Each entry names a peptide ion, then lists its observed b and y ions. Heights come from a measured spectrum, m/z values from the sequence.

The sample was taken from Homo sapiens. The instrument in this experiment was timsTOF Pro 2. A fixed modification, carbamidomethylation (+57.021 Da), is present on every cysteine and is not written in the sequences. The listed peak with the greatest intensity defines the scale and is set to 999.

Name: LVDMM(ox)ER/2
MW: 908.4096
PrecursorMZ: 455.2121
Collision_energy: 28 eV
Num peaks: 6
213.16 999 b2
328.19 338 b3
451.20 703 y3
582.24 661 y4
697.26 394 y5
796.33 520 y6

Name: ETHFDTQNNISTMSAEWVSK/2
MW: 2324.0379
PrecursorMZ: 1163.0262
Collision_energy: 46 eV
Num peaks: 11
234.14 767 y2
368.16 999 b3
515.22 348 b4
519.29 652 y4
630.25 434 b5
648.34 420 y5
719.37 507 y6
806.40 898 y7
859.36 290 b7
937.44 695 y8
973.40 290 b8

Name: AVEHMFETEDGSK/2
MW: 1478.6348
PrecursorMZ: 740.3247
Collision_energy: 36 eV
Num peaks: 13
234.14 471 y2
291.17 482 y3
300.16 609 b3
406.19 528 y4
437.21 999 b4
535.24 126 y5
568.25 126 b5
636.28 494 y6
765.33 264 y7
844.37 815 b7
912.39 735 y8
1043.44 115 y9
1189.48 115 b10

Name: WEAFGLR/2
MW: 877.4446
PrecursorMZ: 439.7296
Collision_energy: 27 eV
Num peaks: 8
288.20 289 y2
316.13 302 b2
345.22 703 y3
387.17 164 b3
492.29 513 y4
534.23 85 b4
563.33 999 y5
692.37 703 y6